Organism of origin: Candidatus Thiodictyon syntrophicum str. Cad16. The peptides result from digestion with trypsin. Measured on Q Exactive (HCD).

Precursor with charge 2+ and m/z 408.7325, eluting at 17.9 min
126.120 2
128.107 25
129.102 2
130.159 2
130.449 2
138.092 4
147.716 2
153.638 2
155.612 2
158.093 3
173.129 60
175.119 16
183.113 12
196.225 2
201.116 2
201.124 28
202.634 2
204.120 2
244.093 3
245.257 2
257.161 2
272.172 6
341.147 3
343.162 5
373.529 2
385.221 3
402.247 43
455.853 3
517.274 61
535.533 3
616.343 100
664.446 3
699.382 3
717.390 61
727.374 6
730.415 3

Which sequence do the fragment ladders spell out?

For the precursor at m/z 408.7325 in charge state 2+, the neutral mass is 815.450 Da.

With water plus a proton (19.018) as the starting point, the y ladder from the C-terminus reads:
y1 175.119: +156.101 = R
y3 402.247: +227.128 = perhaps A + R, or L/I + N, or Q + V (order unknown)
y4 517.274: +115.027 = D
y5 616.343: +99.069 = V
y6 717.390: +101.047 = T
From the last y ion to the whole peptide (MH+): 99.07 = V

What the steps support is VTVD{227.128}R; they leave the rest open.

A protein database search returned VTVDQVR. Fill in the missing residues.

The gap of 227.128 is QV, calculated 227.127.
Total: 815.450 Da calculated, 815.450 Da from the precursor.

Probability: 0.99
What each peak is:
175.119,y_1
402.247,y_3
517.274,y_4
616.343,y_5
717.390,y_6
201.124,b_2
158.093,y_1-NH3
257.161,y_2-NH3
385.221,y_3-NH3
699.382,y_6-H2O
183.113,b_2-H2O
173.129,a_2
244.093,int DQ
343.162,int VDQ